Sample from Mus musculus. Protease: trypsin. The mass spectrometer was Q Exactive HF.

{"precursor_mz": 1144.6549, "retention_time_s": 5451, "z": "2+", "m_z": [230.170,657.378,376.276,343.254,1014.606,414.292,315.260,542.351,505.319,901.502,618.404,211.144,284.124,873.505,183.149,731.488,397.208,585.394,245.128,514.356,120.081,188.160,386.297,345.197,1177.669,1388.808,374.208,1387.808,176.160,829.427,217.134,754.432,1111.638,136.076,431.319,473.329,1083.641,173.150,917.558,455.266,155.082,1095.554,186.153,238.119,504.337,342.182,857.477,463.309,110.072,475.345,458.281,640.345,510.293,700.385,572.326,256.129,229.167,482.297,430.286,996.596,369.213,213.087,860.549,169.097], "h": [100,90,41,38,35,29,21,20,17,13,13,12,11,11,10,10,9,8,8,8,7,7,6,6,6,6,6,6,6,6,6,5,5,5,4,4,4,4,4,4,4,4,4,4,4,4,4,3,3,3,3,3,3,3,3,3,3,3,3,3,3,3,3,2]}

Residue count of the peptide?
16 residues long.

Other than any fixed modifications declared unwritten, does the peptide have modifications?
Yes - a TMT 6/10/11-plex tag on the N-terminus and a TMT 6/10/11-plex tag on K16.

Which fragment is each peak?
{"Imm-F": 120.081, "Imm-Y": 136.076, "internal PG": 155.082, "internal PL-CO": 183.149, "internal PL": 211.144, "internal DP": 213.087, "internal PF-CO": 217.134, "whole tag": 230.170, "internal PF": 245.128, "internal PGE": 284.124, "a1": 315.260, "internal PFP": 342.182, "b1": 343.254, "internal PLY": 374.208, "y1": 376.276, "a2": 386.297, "internal PGEL": 397.208, "b2": 414.292, "internal PFPL": 455.266, "y2": 505.319, "internal PGELL": 510.293, "a3": 514.356, "b3": 542.351, "y3": 618.404, "b4-NH3": 640.345, "b4": 657.378, "y4": 731.488, "b5": 754.432, "a6": 873.505, "b6": 901.502, "y6": 917.558, "y7-H2O": 996.596, "y7": 1014.606, "a8": 1083.641, "b8": 1111.638, "y8": 1177.669, "y10": 1387.808, "y10 13C": 1388.808}

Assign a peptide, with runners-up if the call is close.
- [TMT6plex]-LAQDPFPLYPGELLEK[TMT6plex], probability 0.99

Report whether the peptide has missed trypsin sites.
Missed sites: 0.

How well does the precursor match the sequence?
Theory gives m/z 1144.6508; the error is then +3.6 ppm.

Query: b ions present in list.
b1, b2, b3, b4, b5, b6 and b8.